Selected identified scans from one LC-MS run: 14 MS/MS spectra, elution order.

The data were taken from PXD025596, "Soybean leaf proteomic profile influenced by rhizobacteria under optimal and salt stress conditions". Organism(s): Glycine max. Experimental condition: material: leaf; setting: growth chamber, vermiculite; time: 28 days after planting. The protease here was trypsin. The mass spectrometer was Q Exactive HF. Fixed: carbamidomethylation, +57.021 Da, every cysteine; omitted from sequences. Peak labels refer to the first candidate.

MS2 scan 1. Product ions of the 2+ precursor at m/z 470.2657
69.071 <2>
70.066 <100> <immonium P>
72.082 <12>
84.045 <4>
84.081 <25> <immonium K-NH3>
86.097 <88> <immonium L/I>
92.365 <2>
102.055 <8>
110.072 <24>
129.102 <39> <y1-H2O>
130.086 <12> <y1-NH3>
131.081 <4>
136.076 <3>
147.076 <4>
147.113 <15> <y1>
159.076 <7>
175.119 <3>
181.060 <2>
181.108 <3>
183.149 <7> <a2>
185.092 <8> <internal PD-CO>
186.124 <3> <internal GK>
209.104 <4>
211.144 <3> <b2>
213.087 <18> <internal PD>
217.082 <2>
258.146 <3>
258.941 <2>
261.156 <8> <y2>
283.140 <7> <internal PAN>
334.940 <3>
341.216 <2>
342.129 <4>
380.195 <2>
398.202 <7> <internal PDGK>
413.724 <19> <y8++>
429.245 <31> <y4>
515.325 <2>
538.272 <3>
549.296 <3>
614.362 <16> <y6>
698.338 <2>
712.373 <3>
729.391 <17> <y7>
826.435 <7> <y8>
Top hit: IPDGKPANK - high, 99%
Mass error: -1.8 ppm
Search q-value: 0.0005

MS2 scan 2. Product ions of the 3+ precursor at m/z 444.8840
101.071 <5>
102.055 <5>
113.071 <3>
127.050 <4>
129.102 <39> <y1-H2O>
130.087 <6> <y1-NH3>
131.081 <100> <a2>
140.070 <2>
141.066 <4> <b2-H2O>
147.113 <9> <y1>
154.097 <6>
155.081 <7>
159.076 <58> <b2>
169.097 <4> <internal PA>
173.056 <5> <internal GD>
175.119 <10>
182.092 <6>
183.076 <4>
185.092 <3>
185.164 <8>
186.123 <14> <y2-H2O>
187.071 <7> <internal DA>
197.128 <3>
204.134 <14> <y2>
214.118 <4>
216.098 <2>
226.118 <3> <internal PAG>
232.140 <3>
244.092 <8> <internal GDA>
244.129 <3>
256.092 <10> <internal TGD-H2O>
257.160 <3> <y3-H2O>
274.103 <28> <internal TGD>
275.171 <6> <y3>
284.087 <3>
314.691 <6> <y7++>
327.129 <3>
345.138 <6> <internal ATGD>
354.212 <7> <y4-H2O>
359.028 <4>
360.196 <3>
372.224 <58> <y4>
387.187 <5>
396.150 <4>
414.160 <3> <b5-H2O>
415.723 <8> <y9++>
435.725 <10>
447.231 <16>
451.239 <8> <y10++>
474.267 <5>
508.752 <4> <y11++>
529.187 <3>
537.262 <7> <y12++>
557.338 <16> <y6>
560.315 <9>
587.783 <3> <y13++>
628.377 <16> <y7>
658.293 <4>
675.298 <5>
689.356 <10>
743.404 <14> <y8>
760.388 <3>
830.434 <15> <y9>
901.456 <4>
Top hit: SATGDASDAGKPAGK - high, 99%
Mass error: -1.2 ppm
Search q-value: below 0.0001
Species: Glycine max

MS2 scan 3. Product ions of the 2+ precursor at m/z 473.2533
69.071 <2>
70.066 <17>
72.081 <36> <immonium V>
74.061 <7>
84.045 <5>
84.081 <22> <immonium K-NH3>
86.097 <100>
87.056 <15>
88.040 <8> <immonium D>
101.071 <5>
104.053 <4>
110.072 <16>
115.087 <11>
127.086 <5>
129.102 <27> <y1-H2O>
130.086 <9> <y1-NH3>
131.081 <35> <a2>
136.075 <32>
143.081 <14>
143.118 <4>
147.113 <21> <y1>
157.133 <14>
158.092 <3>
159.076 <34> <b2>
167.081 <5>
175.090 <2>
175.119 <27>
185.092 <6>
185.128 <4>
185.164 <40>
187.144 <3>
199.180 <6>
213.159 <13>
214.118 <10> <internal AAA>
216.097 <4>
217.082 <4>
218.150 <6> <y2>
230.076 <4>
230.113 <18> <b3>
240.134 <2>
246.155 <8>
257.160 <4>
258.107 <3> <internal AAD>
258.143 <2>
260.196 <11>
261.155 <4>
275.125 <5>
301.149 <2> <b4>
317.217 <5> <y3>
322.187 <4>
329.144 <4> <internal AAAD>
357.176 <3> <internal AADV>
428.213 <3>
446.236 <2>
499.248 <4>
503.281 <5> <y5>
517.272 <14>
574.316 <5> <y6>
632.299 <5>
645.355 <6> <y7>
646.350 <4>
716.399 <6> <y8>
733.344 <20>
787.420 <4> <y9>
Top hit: SAAAAAADVAK - high, 99%
Mass error: -0.7 ppm
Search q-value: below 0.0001

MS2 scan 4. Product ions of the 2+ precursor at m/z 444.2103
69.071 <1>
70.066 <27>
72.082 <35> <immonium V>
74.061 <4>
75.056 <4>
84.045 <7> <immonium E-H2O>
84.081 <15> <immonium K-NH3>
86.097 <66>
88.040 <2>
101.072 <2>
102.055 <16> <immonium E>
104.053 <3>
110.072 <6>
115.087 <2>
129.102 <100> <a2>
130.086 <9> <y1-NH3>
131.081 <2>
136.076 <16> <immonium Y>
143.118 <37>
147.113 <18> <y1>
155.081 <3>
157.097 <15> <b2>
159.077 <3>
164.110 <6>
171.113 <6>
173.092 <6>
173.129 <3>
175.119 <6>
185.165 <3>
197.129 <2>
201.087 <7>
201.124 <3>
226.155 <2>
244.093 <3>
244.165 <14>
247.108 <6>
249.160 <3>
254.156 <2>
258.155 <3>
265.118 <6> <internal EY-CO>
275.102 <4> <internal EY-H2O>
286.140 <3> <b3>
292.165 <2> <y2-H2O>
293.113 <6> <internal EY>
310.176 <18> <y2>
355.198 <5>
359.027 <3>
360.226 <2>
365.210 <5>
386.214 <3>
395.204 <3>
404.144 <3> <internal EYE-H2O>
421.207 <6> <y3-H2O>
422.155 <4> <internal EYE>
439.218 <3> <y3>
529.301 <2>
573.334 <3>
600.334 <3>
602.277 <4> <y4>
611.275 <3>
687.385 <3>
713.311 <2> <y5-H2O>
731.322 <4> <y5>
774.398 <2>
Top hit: GVEYEYK - high, 99%
Mass error: -1.4 ppm
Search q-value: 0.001

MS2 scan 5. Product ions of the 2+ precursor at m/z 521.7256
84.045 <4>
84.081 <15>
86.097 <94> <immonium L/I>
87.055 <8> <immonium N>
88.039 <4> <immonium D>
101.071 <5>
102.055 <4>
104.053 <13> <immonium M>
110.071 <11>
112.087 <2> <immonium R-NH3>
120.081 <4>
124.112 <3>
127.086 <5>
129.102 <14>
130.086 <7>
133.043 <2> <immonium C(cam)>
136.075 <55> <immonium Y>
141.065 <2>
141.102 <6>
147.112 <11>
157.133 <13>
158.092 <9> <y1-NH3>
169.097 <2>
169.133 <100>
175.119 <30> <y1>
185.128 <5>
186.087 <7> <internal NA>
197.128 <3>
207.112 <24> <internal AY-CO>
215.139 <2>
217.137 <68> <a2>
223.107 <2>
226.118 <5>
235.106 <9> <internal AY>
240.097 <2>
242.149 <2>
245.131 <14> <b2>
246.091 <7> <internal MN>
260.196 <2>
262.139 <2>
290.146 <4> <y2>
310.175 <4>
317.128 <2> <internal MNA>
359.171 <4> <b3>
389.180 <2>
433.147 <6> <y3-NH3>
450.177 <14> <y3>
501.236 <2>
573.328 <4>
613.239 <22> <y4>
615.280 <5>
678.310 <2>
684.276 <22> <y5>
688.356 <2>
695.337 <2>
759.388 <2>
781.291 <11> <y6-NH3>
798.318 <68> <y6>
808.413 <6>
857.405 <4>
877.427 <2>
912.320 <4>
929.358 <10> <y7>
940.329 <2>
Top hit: LMNAYCDR - high, 99%
Mass error: -0.5 ppm
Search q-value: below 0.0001

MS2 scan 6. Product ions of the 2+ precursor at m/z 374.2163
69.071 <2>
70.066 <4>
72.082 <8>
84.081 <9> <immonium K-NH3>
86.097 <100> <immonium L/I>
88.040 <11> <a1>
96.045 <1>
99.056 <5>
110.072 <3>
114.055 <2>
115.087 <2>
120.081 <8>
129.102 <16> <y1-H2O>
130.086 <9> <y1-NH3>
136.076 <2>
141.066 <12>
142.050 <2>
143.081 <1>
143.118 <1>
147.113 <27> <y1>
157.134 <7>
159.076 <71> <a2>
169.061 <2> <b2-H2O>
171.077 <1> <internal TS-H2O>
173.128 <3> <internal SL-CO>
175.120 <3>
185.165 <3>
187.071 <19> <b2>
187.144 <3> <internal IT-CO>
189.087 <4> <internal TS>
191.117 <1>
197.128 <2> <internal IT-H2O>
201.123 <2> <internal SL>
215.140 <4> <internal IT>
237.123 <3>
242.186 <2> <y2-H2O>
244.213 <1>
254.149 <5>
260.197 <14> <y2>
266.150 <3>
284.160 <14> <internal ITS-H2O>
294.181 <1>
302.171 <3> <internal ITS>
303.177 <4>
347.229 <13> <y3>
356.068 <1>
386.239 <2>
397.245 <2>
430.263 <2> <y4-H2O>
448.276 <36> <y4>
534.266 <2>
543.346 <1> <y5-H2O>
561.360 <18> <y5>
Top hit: DAITSLK - high, 99%
Mass error: +0.8 ppm
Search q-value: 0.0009

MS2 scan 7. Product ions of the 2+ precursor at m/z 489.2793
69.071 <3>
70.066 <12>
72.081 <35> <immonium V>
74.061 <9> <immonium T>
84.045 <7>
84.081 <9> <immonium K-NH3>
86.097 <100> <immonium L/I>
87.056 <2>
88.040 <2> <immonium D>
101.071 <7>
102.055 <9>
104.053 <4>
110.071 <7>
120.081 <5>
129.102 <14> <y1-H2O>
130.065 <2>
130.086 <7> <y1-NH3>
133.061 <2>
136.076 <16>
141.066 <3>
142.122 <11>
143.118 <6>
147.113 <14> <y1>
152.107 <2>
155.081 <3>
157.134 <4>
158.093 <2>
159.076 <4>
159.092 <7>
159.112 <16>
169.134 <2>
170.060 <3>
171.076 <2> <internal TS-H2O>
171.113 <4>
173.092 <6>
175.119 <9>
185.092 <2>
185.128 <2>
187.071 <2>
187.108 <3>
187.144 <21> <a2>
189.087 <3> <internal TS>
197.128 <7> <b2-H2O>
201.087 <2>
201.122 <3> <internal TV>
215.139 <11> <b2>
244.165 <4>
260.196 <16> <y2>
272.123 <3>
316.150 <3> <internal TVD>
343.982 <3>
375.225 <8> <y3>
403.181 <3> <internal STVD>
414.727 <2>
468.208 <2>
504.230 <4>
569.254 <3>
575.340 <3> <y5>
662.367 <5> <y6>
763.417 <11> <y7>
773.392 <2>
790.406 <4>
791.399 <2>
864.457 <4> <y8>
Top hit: ITTSTVDIK - high, 99%
Mass error: -0.0 ppm
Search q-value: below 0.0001

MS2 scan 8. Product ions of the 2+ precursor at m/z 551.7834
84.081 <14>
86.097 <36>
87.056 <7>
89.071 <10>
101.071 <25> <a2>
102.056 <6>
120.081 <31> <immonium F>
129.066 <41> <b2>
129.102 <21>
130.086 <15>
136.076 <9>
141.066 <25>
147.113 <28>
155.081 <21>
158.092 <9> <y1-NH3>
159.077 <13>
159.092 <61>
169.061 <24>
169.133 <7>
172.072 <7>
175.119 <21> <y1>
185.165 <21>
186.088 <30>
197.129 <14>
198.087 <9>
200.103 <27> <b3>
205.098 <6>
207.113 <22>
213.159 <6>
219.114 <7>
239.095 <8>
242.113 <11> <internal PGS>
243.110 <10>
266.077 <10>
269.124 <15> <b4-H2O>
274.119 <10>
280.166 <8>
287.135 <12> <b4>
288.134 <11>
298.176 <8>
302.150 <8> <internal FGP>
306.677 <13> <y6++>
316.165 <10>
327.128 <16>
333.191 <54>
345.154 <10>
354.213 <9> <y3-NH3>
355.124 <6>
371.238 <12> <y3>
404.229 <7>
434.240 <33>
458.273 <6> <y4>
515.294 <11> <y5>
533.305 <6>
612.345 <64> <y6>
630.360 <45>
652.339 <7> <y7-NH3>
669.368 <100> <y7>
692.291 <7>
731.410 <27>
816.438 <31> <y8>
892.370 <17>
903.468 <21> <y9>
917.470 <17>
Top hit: GAASFGPGSPVR - high, 99%
Mass error: -4.0 ppm
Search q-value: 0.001
Species: Glycine max
Further peaks fit a co-eluting peptide: ANGETPVTWK (2+, m/z 551.78): y1 147.113, b2 186.088, b3 243.110, y2 333.191, y3 434.240, y4 533.305, y5 630.360, y6 731.410, y8 917.470

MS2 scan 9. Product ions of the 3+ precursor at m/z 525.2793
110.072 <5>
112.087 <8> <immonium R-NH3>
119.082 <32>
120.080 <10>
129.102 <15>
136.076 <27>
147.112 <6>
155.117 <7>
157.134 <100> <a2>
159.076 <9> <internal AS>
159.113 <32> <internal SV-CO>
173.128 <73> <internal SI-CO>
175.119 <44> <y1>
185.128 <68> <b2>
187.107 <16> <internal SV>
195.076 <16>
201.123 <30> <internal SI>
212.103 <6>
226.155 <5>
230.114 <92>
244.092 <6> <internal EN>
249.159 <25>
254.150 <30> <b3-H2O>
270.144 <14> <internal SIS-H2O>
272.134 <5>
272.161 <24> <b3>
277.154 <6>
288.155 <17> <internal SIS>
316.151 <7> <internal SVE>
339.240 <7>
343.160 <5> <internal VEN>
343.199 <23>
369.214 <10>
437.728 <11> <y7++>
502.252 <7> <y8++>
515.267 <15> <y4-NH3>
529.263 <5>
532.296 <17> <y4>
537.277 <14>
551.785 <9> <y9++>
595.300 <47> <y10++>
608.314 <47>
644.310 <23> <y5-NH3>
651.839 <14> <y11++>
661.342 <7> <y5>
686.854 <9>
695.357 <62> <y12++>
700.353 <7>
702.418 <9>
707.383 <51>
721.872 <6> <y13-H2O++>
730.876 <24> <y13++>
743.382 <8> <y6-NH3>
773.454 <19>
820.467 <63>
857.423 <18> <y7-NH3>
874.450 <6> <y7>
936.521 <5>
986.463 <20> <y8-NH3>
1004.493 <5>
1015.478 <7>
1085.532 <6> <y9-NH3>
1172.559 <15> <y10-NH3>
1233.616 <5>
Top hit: LASISVENVESNRR - high, 99%
Mass error: -3.8 ppm
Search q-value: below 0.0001

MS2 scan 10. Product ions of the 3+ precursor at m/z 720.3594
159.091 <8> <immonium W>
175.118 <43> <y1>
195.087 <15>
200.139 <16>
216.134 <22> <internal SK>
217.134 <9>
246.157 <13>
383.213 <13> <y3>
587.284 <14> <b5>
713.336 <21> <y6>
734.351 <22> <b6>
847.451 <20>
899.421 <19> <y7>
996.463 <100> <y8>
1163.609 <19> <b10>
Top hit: SRDEVFITSKPWNTDAHR - fairly high, 90%
Mass error: +0.4 ppm
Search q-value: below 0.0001

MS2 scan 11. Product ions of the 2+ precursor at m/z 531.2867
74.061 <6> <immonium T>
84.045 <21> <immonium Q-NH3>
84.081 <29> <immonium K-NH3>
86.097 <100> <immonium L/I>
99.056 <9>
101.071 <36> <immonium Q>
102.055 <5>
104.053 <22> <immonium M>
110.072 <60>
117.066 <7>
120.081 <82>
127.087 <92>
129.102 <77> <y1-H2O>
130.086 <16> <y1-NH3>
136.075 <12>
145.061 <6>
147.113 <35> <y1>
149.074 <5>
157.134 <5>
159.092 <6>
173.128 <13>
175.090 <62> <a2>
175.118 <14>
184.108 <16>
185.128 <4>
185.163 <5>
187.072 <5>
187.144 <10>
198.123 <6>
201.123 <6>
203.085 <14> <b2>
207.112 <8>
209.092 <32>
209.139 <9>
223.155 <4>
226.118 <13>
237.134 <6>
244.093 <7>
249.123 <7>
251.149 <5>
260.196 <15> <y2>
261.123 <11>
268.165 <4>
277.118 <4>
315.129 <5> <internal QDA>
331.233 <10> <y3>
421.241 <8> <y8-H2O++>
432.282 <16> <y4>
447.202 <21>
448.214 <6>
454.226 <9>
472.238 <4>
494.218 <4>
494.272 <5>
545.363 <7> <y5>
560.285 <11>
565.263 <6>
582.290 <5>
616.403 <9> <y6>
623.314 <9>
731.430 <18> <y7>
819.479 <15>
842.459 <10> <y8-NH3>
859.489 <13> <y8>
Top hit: AMQDALTAIK - high, 99%
Mass error: +0.2 ppm
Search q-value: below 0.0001

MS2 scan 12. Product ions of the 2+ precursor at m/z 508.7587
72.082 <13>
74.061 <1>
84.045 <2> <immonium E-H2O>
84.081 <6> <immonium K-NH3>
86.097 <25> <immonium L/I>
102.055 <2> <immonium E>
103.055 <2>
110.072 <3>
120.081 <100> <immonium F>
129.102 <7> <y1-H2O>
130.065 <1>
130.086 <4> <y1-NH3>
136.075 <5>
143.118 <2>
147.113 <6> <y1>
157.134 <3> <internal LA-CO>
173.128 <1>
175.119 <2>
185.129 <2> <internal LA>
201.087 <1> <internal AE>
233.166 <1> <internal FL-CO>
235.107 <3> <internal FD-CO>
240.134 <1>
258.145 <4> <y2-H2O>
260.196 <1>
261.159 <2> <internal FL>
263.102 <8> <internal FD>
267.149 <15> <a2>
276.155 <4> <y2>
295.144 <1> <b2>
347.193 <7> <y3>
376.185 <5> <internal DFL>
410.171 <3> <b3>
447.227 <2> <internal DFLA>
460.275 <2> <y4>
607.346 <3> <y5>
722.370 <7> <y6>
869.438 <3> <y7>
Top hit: FFDFLAEK - high, 99%
Mass error: +1.3 ppm
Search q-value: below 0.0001

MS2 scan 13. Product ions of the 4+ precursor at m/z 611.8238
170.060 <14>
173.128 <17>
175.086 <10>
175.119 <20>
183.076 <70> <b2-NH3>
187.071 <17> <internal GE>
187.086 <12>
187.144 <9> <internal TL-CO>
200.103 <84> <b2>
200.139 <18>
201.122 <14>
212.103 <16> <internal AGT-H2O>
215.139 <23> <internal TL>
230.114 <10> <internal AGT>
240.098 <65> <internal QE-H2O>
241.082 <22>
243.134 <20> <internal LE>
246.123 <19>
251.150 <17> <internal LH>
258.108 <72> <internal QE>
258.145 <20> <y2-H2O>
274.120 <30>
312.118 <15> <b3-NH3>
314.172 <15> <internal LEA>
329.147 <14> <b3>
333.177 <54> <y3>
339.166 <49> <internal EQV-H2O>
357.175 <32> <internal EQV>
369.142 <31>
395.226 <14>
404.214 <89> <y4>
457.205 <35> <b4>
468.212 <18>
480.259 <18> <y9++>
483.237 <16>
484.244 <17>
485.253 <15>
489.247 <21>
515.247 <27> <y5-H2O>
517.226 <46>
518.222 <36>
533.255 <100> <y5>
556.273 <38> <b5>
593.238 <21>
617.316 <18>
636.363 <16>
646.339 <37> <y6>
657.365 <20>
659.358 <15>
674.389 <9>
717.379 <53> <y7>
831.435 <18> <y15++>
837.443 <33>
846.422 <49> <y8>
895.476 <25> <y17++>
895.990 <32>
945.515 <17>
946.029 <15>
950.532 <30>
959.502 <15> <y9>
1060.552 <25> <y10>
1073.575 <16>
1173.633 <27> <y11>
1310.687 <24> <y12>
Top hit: AQEQVVAGTLHHLTLEAIEAGEK - high, 99%
Mass error: -1.9 ppm
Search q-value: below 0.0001

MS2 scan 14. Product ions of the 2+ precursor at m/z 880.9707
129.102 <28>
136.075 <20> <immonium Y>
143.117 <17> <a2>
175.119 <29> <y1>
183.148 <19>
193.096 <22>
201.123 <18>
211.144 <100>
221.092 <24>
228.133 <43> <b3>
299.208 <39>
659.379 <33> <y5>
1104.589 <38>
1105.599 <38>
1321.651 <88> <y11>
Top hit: AVGVLYAVVDDIIEER - fairly high, 90%
Mass error: -5.0 ppm
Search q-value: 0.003